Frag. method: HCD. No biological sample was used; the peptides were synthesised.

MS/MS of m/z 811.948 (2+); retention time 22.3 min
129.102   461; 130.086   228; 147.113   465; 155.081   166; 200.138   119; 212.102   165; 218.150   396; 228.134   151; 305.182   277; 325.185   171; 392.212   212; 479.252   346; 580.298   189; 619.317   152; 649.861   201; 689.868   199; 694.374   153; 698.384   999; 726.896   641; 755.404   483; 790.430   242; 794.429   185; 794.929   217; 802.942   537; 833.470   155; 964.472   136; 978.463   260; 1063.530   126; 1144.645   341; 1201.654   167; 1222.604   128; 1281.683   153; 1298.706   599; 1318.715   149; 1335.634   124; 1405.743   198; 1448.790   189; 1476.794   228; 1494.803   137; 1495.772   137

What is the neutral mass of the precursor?
The expression (m/z − 1.00728) × 2 evaluates to 1621.881 Da.

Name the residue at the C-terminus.
Lysine (K)

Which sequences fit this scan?
LGGPPGPTRPLTSSSAK [high]

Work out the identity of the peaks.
[(698.38, "y14(2+)"), (726.90, "y15(2+)"), (1298.71, "y13"), (802.94, "prec-H2O(2+)"), (755.40, "y16(2+)"), (147.11, "y1"), (129.10, "y1-H2O"), (218.15, "y2"), (1144.65, "b12"), (305.18, "y3"), (790.43, "y8"), (130.09, "y1-NH3"), (1476.79, "b16"), (392.21, "y4"), (649.86, "y13(2+)"), (689.87, "y14-NH3(2+)"), (1405.74, "b15"), (1448.79, "a16"), (580.30, "y6"), (325.19, "b4"), (1201.65, "y12"), (155.08, "internal GP"), (212.10, "internal GGP"), (833.47, "b9"), (1281.68, "y13-NH3"), (694.37, "b15-H2O(2+)"), (228.13, "b3"), (1318.72, "b14"), (200.14, "a3")]

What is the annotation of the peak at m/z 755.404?
mz=755.404; ion=y16(2+); description=the last 16 residues (GGPPGPTRPLTSSSAK), charge 2+

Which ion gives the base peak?
m/z 698.384: y14(2+), the last 14 residues (PPGPTRPLTSSSAK), charge 2+.

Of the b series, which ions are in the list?
b3, b4, b9, b12, b14, b15 and b16.